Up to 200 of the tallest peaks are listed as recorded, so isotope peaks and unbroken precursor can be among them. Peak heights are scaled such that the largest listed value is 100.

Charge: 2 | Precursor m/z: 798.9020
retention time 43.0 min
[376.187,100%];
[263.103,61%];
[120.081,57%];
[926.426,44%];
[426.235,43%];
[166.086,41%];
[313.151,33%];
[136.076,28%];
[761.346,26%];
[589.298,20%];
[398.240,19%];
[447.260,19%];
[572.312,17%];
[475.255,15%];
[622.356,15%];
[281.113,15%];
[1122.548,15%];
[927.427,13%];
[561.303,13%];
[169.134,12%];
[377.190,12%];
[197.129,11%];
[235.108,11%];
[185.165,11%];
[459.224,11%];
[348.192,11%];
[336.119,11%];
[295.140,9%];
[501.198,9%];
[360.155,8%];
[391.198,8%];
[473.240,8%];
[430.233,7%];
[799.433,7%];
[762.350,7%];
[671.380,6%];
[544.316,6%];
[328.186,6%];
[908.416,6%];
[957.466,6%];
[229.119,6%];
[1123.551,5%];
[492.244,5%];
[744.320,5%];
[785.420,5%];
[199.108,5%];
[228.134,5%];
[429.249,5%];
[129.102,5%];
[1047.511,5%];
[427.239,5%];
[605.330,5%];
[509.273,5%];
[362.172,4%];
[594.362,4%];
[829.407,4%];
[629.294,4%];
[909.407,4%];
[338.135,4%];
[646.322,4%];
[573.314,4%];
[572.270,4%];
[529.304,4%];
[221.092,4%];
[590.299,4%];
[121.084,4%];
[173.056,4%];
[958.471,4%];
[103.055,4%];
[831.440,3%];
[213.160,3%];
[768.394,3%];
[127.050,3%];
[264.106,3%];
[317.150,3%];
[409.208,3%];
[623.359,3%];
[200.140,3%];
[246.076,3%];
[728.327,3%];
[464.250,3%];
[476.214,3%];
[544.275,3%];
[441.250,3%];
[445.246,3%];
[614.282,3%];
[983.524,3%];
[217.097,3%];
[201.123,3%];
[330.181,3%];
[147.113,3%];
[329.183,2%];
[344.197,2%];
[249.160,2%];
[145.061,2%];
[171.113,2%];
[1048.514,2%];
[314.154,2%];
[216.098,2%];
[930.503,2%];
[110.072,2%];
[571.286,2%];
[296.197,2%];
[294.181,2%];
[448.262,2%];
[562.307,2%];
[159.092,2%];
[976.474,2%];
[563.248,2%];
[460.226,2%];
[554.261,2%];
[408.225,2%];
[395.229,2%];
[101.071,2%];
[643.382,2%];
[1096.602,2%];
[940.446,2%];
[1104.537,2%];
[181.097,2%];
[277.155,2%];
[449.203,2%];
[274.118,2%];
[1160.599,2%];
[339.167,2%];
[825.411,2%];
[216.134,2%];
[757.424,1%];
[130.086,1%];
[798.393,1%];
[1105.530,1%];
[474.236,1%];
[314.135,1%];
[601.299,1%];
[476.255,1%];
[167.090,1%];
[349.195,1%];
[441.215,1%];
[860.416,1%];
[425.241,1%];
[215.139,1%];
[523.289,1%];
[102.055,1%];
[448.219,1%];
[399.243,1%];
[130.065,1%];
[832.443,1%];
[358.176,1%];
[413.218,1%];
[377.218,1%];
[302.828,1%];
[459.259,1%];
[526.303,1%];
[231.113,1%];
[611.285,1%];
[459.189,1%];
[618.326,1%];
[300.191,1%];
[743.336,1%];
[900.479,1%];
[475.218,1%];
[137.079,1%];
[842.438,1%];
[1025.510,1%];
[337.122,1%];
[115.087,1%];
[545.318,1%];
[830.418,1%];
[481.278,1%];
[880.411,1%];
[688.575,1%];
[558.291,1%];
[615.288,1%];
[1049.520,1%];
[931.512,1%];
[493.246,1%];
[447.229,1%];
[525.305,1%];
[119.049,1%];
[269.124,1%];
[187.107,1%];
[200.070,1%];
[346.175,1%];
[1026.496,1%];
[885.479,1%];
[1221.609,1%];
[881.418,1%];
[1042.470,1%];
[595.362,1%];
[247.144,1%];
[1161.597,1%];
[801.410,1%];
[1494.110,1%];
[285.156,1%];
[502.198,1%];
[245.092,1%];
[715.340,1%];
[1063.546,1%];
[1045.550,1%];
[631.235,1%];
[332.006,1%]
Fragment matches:
y1 166.086
y2 281.113
y3 338.135
y4 501.198
y5 614.282
y6 728.327
y8 926.426
y10 1122.548
y11 1221.609
b2 263.103
b3 376.187
b4 475.255
b5 572.312
b6 671.380
b9 983.524
b10 1096.602
y8-H2O 908.416
y8-NH3 909.407
y10-H2O 1104.537
b2-H2O 245.092
b3-H2O 358.176
a2 235.108
a3 348.192
a4 447.260
a5 544.316
a6 643.382
internal GD-CO 145.061
internal VP-CO 169.134
internal PT-CO 171.113
internal GD 173.056
internal PT-H2O 181.097
internal LV-CO 185.165
internal VP 197.129
internal PT 199.108
internal NL-CO 200.140
internal DL-CO 201.123
internal LV 213.160
internal TN 216.098
internal YG 221.092
internal NL 228.134
internal DL 229.119
internal LY-CO 249.160
internal LY 277.155
internal PVP 294.181
internal PTN-H2O 295.140
internal VPV 296.197
internal PTN 313.151
internal DLV 328.186
internal TNL 329.183
internal YGD 336.119
internal NLY 391.198
internal PVPT 395.229
internal DLVP 425.241
internal PTNL 426.235
internal NLYG 448.219
internal LYGD 449.203
internal TNLY 492.244
internal PVPTN 509.273
internal PTNLY 589.298
internal PVPTNL 622.356
internal PTNLYG 646.322
imm. F 120.081
imm. Y 136.076
imm. F isotope 121.084
imm. Y isotope 137.079
y1 isotope 167.090
b2 isotope 264.106
internal PTN isotope 314.154
internal YGD isotope 337.122
a3 isotope 349.195
b3 isotope 377.190
internal PTNL isotope 427.239
a4 isotope 448.262
b4 isotope 476.255
internal TNLY isotope 493.246
y4 isotope 502.198
a5 isotope 545.318
b5 isotope 573.314
internal PTNLY isotope 590.299
y5 isotope 615.288
internal PVPTNL isotope 623.359
y8 isotope 927.427
y10 isotope 1123.551
Matches:
#1 FDLVPVPTNLYGDF	0.99
Elemental formula: C77H109N15O22 | Precursor error: +1.4 ppm | Matched intensity: 72% | Backbone bonds with an ion: 11 of 13 | From protein: Gelsolin (GSN, P06396) | Organism: Homo sapiens | Order not fixed by the main ion series: F1-D2, P7-T8

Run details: Sample from Homo sapiens. Sample conditions: material: blood plasma; clinical group: obesity; extract: undepleted plasma digest. The experiment used HCD for fragmentation.